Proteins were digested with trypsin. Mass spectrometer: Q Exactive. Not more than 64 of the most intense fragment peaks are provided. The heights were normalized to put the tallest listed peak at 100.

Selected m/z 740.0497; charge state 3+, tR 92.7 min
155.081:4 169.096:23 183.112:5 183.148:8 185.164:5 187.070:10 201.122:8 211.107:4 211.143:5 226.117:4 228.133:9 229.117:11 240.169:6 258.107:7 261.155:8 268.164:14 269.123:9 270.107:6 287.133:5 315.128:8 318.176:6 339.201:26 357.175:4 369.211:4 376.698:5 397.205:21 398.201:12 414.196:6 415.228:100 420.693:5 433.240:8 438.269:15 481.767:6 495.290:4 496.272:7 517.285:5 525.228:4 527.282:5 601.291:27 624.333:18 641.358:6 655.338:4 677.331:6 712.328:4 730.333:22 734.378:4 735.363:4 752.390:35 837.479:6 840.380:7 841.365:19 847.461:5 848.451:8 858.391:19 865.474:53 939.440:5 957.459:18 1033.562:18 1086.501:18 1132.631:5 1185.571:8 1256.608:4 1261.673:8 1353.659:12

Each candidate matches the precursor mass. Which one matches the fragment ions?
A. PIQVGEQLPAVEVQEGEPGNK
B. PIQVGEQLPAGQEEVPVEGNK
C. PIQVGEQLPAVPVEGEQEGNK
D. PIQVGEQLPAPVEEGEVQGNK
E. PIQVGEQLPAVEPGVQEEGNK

It is A, PIQVGEQLPAVEVQEGEPGNK.

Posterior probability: 0.99
Labelled peaks: 261.155 [y2], 318.176 [y3], 415.228 [y4], 601.291 [y6], 730.333 [y7], 858.391 [y8], 957.459 [y9], 1086.501 [y10], 1185.571 [y11], 1256.608 [y12], 1353.659 [y13], 677.331 [y13^2+], 211.143 [b2], 339.201 [b3], 438.269 [b4], 495.290 [b5], 624.333 [b6], 752.390 [b7], 865.474 [b8], 1033.562 [b10], 1132.631 [b11], 1261.673 [b12], 398.201 [y4-17], 712.328 [y7-18], 840.380 [y8-18], 841.365 [y8-17], 420.693 [y8-18^2+], 939.440 [y9-18], 735.363 [b7-17], 847.461 [b8-18], 848.451 [b8-17], 183.148 [a2], 837.479 [a8], 734.378 [p-17^3+], 155.081 [PG internal], 169.096 [PA internal], 187.070 [GE internal], 201.122 [VE-28 internal], 211.107 [VE-18 internal], 228.133 [QV internal], 229.117 [VE internal], 258.107 [EQ internal], 268.164 [PAV internal], 269.123 [PGN internal], 315.128 [GEQ internal], 357.175 [EVQ internal], 397.205 [PAVE internal], 414.196 [QVGE internal], 496.272 [PAVEV internal]